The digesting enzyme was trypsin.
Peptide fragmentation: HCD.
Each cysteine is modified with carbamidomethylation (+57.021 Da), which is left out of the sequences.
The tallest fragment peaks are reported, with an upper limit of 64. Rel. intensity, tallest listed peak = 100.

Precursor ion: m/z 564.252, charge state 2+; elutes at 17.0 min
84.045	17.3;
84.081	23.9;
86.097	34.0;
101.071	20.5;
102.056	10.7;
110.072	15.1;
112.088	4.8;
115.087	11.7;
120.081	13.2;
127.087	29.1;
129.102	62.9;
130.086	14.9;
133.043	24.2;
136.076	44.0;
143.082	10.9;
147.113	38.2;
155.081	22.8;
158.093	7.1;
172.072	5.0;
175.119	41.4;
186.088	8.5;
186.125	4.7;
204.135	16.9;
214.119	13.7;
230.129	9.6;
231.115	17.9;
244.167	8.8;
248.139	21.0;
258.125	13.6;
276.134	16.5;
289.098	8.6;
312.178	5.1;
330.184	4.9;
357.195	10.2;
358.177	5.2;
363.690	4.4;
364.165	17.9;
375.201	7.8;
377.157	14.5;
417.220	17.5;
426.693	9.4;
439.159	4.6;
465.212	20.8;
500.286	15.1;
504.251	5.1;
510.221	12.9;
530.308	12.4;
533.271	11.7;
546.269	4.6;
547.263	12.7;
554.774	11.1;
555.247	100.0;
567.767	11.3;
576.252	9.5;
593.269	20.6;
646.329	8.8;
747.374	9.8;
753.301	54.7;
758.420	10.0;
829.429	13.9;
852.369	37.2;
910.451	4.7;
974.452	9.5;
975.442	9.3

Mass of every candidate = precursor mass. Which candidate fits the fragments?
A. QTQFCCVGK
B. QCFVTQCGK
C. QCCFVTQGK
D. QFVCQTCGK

It is D, QFVCQTCGK.

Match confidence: 99%
Fragment assignments: 84.045 Imm-Q-NH3 | 84.081 Imm-K-NH3 | 101.071 a1 | 120.081 Imm-F | 129.102 y1-H2O | 130.086 y1-NH3 | 133.043 Imm-C(cam) | 147.113 y1 | 186.125 y2-H2O | 204.135 y2 | 248.139 a2 | 258.125 b2-H2O | 276.134 b2 | 289.098 internal-CQ | 357.195 b3-H2O | 358.177 b3-NH3 | 364.165 y3 | 375.201 b3 | 377.157 y6^2 | 426.693 y7^2 | 465.212 y4 | 555.247 prec-H2O^2 | 593.269 y5 | 753.301 y6 | 852.369 y7